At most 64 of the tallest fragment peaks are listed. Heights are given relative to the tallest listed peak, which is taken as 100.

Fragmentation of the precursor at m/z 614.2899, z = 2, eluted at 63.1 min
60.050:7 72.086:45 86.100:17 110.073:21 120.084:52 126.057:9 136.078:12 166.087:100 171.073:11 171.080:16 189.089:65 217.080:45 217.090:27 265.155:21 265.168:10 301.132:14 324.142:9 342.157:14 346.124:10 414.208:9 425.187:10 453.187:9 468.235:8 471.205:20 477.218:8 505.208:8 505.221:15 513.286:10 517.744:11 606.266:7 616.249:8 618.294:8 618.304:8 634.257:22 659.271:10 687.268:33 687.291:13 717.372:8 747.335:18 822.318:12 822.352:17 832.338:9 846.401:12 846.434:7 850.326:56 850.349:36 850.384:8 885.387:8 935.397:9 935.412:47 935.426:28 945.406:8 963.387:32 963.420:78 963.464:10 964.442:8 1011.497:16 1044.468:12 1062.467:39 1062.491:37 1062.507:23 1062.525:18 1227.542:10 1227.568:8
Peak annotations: 166.09 [y1+ +F], 265.16 [y2+ +V], 1011.50 [y8+], 217.08 [b2+ +SE], 346.12 [b3+ +E], 687.27 [b6+ +GFH], 850.33 [b7+ +Y], 963.42 [b8+ +L], 1062.49 [b9+ +V], 832.34 [b7-H2O+], 945.41 [b8-H2O+], 1044.47 [b9-H2O+], 189.09 [a2+], 659.27 [a6+], 822.35 [a7+], 935.43 [a8+], 1227.57 [p+], 301.13 [HY internal], 342.16 [GFH internal], 414.21 [HYL internal], 471.21 [EGFH internal], 505.22 [GFHY internal], 513.29 [HYLV internal], 110.07 [Imm-H], 136.08 [Imm-Y]
Suggested sequence: SEEGFHYLVF (confidence 99%)
Precursor mass error: +3.6 ppm
Explained intensity: 51%
Cleavages seen: 6 of 9
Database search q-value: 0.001
Neutral mass: 1226.565 Da
Order not shown by the fragments: S1-E2, G4-H6

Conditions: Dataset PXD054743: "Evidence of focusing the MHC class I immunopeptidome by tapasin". Sampled organism(s): Homo sapiens. Experimental condition: strain: LCL 721.220; material: B-lymphoblast cell line; genotype: HLA-B*44:05 W147A mutant with tapasin; extract: MHC class I immunoaffinity purified peptides, acid eluted; fraction: 4. Protease: none. Instrument for these spectra: TripleTOF 5600.